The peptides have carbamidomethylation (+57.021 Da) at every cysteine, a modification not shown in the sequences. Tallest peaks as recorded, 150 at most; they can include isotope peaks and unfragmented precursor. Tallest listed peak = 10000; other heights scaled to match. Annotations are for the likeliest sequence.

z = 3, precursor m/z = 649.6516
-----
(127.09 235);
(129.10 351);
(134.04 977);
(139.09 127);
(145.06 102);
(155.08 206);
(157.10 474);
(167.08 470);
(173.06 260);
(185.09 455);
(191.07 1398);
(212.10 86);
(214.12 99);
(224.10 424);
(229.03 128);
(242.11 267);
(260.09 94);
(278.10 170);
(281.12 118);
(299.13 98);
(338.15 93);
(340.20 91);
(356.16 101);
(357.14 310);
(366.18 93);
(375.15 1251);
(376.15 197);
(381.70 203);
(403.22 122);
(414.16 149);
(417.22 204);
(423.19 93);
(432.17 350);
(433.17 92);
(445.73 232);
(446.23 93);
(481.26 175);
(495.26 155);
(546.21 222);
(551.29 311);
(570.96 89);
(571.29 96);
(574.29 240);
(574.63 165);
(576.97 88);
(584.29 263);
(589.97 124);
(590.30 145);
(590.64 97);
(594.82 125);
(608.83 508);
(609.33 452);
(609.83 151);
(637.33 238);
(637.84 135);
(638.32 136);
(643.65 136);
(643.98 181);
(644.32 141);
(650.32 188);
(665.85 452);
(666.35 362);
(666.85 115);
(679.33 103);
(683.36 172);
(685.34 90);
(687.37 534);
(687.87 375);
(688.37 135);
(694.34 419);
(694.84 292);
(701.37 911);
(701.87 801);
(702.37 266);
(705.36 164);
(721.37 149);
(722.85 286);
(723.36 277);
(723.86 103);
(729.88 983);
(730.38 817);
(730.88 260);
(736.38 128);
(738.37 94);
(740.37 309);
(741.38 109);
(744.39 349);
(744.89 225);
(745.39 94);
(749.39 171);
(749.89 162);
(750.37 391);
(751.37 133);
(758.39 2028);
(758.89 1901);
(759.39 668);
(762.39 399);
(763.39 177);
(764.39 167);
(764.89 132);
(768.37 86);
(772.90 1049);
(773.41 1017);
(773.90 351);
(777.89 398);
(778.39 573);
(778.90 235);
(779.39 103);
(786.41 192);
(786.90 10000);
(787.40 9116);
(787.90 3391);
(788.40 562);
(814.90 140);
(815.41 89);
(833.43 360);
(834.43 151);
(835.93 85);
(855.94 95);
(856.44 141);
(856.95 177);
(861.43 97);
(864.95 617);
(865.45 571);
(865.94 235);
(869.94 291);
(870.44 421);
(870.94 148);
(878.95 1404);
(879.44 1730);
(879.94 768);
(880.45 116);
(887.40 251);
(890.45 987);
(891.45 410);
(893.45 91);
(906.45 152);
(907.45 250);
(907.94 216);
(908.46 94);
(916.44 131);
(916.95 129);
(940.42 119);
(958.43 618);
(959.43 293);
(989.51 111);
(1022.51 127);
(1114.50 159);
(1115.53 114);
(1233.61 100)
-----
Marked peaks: {"127.09": "internal GP-CO", "129.10": "internal GV-CO", "134.04": "y1", "145.06": "internal SG", "155.08": "internal GP", "157.10": "internal GV", "167.08": "internal PS-H2O", "173.06": "y2-H2O", "185.09": "internal PS", "191.07": "y2", "212.10": "internal GPG", "224.10": "internal GPS-H2O", "242.11": "internal GPS", "260.09": "y3-H2O", "278.10": "y3", "299.13": "internal GGPS", "340.20": "b4", "357.14": "y4-H2O", "366.18": "internal PGPGG", "375.15": "y4", "376.15": "y4 isotope", "381.70": "b10(2+)", "414.16": "y5-H2O", "417.22": "b11(2+)", "423.19": "internal PGGPGG", "432.17": "y5", "433.17": "y5 isotope", "445.73": "b12(2+)", "446.23": "b12(2+) isotope", "495.26": "b13(2+)", "546.21": "y7", "551.29": "b7", "608.83": "b15(2+)", "609.33": "b15(2+) isotope", "609.83": "b15(2+) 2nd isotope", "643.65": "parent-H2O(3+)", "643.98": "parent-NH3(3+)", "644.32": "parent-NH3(3+) isotope", "665.85": "b17(2+)", "666.35": "b17(2+) isotope", "666.85": "b17(2+) 2nd isotope", "701.37": "b18(2+)", "701.87": "b18(2+) isotope", "702.37": "b18(2+) 2nd isotope", "705.36": "b9", "721.37": "b19-NH3(2+)", "729.88": "b19(2+)", "730.38": "b19(2+) isotope", "730.88": "b19(2+) 2nd isotope", "749.39": "b20-H2O(2+)", "749.89": "b20-H2O(2+) isotope", "758.39": "b20(2+)", "758.89": "b20(2+) isotope", "759.39": "b20(2+) 2nd isotope", "762.39": "b10", "763.39": "b10 isotope", "777.89": "b21-H2O(2+)", "778.39": "b21-NH3(2+)", "778.90": "b21-NH3(2+) isotope", "786.90": "b21(2+)", "787.40": "b21(2+) isotope", "787.90": "b21(2+) 2nd isotope", "788.40": "b21(2+) 3rd isotope", "833.43": "b11", "834.43": "b11 isotope", "869.94": "b23-H2O(2+)", "870.44": "b23-H2O(2+) isotope", "870.94": "b23-H2O(2+) 2nd isotope", "878.95": "b23(2+)", "879.44": "b23(2+) isotope", "879.94": "b23(2+) 2nd isotope", "880.45": "b23(2+) 3rd isotope", "887.40": "y11", "890.45": "b12", "891.45": "b12 isotope", "907.45": "b24(2+)", "940.42": "y12-H2O", "958.43": "y12", "959.43": "y12 isotope", "989.51": "b13"}
Proposed peptide: KGPGPGGPGGAGVARGGAGGGPSGD
Conf.: firm
Next best: none
Matched intensity: 79%; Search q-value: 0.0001; From protein: Neurogranin (NRGN, Q92686); Residues: 54-78; Protein's organism: Homo sapiens; Observed mass: 1945.933 Da; Stretches of unproven order: K1-G4, P5-G7, P8-G9

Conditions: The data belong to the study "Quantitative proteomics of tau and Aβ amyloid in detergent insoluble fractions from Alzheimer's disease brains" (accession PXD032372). This sample is of Homo sapiens origin. Experimental condition: material: frontal cortex; clinical group: Alzheimer's disease. The proteins underwent Lys-N digestion. Acquired on Orbitrap Eclipse with HCD.